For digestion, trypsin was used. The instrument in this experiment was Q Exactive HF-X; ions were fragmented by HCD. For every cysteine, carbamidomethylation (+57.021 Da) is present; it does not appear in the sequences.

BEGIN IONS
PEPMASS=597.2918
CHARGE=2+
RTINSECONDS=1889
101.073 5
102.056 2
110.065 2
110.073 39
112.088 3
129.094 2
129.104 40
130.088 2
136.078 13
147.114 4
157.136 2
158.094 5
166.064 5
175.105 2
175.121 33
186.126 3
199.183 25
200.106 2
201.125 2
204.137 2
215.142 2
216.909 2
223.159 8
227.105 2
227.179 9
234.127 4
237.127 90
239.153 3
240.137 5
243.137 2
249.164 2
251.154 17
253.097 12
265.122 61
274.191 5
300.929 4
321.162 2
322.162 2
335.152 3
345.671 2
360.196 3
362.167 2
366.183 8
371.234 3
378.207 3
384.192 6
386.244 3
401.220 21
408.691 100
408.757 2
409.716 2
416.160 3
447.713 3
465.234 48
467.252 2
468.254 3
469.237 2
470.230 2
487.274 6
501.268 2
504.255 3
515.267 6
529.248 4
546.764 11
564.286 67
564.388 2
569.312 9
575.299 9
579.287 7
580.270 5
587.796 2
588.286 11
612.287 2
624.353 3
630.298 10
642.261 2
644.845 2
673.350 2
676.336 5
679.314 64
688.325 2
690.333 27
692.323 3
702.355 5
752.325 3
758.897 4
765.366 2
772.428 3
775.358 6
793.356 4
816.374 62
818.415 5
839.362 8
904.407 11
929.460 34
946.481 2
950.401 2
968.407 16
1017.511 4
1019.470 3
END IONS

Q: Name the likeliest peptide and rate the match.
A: {"TYLHDYPER": "99%"}

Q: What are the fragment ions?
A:
  102.056 immonium E
  110.073 immonium H
  112.088 immonium R-NH3
  136.078 immonium Y
  158.094 y1-NH3
  175.121 y1
  223.159 internal LH-CO
  227.105 internal PE
  237.127 a2
  251.154 internal LH
  253.097 internal HD
  265.122 b2
  360.196 b3-H2O
  366.183 internal LHD
  378.207 b3
  384.192 y3-NH3
  401.220 y3
  408.691 y6^2+
  416.160 internal HDY
  465.234 y7^2+
  487.274 a4
  515.267 b4
  529.248 internal YLHD
  546.764 y8^2+
  564.286 y4
  588.286 p-H2O^2+
  612.287 b5-H2O
  630.298 b5
  679.314 y5
  765.366 a6
  775.358 b6-H2O
  793.356 b6
  816.374 y6
  929.460 y7
  1019.470 b8

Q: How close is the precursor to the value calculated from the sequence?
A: We calculate m/z 597.2829, so the error is +14.9 ppm.

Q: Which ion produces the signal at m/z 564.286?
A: The ion y4 gives the peak at m/z 564.286; it corresponds to the last 4 residues (YPER), charge 1+.

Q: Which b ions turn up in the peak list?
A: b2, b3, b4, b5, b6 and b8.